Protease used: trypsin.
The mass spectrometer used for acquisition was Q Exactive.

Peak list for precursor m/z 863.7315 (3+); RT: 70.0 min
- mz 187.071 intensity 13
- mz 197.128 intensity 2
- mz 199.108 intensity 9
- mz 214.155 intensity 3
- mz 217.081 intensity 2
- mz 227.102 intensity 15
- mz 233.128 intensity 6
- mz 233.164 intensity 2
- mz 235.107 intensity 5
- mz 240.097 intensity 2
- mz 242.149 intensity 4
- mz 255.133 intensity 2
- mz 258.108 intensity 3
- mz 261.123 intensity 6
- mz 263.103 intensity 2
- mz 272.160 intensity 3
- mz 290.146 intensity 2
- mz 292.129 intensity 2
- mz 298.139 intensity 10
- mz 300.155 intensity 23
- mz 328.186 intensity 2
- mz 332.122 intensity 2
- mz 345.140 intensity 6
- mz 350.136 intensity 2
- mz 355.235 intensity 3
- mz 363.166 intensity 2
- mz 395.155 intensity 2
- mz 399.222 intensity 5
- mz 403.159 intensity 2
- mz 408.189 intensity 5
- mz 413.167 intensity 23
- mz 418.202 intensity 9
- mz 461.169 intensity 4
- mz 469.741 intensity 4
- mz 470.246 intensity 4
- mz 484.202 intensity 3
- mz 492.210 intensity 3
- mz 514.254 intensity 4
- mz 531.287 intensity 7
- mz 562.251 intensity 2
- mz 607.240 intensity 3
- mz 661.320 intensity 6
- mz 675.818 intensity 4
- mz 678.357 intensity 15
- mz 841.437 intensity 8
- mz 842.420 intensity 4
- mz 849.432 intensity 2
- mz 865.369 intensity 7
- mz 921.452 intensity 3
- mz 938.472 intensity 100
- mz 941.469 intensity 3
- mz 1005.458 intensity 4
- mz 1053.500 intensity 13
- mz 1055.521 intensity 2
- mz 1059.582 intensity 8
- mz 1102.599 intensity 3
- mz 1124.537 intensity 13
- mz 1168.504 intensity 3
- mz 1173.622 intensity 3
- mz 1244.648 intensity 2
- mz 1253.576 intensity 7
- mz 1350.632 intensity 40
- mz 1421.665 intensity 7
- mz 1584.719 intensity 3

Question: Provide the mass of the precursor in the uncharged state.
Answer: Subtract 1.00728 from the m/z and multiply the result by 3: 2588.173 Da.

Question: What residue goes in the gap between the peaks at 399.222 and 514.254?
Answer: gap=115.032; residue=aspartate (D); residue mass=115.027

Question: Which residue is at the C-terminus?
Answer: Arginine (R)

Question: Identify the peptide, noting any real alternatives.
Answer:
#1 DALVDFSEQYAPEADPYFIQDR [99%]

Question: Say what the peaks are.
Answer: b2 (187.071) | internal PE-CO (199.108) | internal IQ-CO (214.155) | internal SE (217.081) | internal PE (227.102) | internal PY-CO (233.128) | internal FS (235.107) | internal EQ-H2O (240.097) | internal IQ (242.149) | internal EQ (258.108) | internal PY (261.123) | internal DF (263.103) | a3 (272.160) | y2 (290.146) | internal QY (292.129) | internal APE (298.139) | b3 (300.155) | internal LVD (328.186) | internal DFS-H2O (332.122) | internal SEQ (345.140) | internal DFS (350.136) | internal QYA (363.166) | b4 (399.222) | internal PYF (408.189) | internal PEAD (413.167) | y3 (418.202) | y7++ (469.741) | y7++ M+1 (470.246) | internal FSEQ (492.210) | b5 (514.254) | y4 (531.287) | b6 (661.320) | y11++ (675.818) | y5 (678.357) | y7-NH3 (921.452) | y7 (938.472) | b9 (1005.458) | y8 (1053.500) | y9 (1124.537) | b10 (1168.504) | y10 (1253.576) | y11 (1350.632) | y12 (1421.665) | y13 (1584.719)

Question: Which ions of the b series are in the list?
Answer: b2, b3, b4, b5, b6, b9 and b10.

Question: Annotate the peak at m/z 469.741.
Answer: Peak m/z 469.741 -> y7++: the last 7 residues (PYFIQDR), charge 2+.